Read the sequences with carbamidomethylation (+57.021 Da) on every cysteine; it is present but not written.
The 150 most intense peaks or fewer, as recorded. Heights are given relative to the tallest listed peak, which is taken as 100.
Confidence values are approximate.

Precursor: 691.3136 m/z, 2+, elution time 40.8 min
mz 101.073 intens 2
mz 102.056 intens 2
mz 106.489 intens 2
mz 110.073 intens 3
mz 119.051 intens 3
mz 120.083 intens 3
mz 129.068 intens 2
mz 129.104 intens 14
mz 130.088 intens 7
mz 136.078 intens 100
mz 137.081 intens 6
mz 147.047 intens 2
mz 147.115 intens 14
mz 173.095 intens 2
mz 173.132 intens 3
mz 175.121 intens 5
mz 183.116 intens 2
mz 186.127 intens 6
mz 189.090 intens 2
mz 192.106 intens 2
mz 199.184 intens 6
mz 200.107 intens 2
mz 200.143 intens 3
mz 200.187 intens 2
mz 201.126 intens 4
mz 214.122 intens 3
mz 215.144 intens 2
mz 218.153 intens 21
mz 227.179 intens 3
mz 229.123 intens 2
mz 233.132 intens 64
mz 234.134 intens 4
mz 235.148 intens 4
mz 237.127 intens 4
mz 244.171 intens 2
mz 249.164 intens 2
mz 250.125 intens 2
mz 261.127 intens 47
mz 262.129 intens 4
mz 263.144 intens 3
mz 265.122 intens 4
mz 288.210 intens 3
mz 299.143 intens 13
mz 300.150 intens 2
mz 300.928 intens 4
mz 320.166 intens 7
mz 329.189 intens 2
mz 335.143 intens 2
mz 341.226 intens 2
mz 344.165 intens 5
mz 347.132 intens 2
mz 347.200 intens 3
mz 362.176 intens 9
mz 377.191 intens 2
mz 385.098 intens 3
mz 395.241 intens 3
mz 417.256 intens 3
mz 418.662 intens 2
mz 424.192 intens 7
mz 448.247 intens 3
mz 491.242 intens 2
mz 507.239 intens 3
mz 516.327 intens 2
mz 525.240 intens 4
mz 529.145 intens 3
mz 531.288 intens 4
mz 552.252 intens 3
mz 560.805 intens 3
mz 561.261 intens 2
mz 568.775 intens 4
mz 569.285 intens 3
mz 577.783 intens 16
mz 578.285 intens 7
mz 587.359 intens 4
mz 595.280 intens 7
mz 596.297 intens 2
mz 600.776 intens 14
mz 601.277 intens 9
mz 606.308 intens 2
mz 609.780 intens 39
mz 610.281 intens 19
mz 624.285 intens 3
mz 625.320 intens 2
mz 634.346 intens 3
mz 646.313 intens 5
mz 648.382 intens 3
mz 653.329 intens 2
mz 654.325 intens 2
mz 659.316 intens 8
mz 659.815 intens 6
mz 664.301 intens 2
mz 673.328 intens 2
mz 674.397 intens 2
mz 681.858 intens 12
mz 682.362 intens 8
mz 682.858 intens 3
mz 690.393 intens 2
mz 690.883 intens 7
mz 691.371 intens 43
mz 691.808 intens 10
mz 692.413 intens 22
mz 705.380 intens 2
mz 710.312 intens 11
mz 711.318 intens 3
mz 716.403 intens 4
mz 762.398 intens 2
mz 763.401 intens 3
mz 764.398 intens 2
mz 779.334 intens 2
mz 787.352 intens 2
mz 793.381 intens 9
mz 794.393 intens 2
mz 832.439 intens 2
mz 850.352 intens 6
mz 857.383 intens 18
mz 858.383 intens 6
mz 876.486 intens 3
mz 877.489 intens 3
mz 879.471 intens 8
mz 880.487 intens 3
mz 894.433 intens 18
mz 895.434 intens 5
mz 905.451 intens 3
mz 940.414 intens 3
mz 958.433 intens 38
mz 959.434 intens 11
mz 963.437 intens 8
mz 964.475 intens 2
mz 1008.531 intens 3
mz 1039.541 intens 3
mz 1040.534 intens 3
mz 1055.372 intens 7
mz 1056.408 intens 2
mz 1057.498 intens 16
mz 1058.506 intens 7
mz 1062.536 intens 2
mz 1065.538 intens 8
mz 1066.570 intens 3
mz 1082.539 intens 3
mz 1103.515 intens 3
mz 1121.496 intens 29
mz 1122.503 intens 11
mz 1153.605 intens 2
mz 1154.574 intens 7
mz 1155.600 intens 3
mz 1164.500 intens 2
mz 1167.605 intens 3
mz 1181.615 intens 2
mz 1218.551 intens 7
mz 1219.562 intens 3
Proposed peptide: YPYTFDM[Oxidation]TEAK - very strong
Modified residues: oxidation on M7; Matched intensity: 63%; Order not fixed by the main ion series: none
Peak identities: 102.056 immonium E, 120.083 immonium F, 129.104 y1-H2O, 130.088 y1-NH3, 136.078 immonium Y, 137.081 immonium Y 13C, 147.115 y1, 200.143 y2-H2O, 201.126 y2-NH3, 218.153 y2, 233.132 a2, 234.134 a2 13C, 237.127 YT-CO internal, 261.127 b2, 262.129 b2 13C, 265.122 YT internal, 329.189 y3-H2O, 344.165 PYT-H2O internal, 347.200 y3, 362.176 PYT internal, 424.192 b3, 448.247 y4, 525.240 b4, 531.288 y5-CH4SO, 552.252 y9-H2O^2+, 577.783 y10-CH4SO^2+, 578.285 y10-CH4SO^2+ 13C, 595.280 y5, 600.776 y10-H2O^2+, 601.277 y10-H2O^2+ 13C, 609.780 y10^2+, 610.281 y10^2+ 13C, 646.313 y6-CH4SO, 659.316 p-CH4SO^2+, 659.815 p-CH4SO^2+ 13C, 710.312 y6, 711.318 y6 13C, 793.381 y7-CH4SO, 857.383 y7, 858.383 y7 13C, 894.433 y8-CH4SO, 895.434 y8-CH4SO 13C, 940.414 y8-H2O, 958.433 y8, 959.434 y8 13C, 1057.498 y9-CH4SO, 1058.506 y9-CH4SO 13C, 1121.496 y9, 1122.503 y9 13C, 1218.551 y10, 1219.562 y10 13C

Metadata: Experimental condition: material: bacterial cells; medium: meat simulation medium; time: exponential growth phase. Protease used: trypsin. These are HCD spectra acquired on Q Exactive HF-X.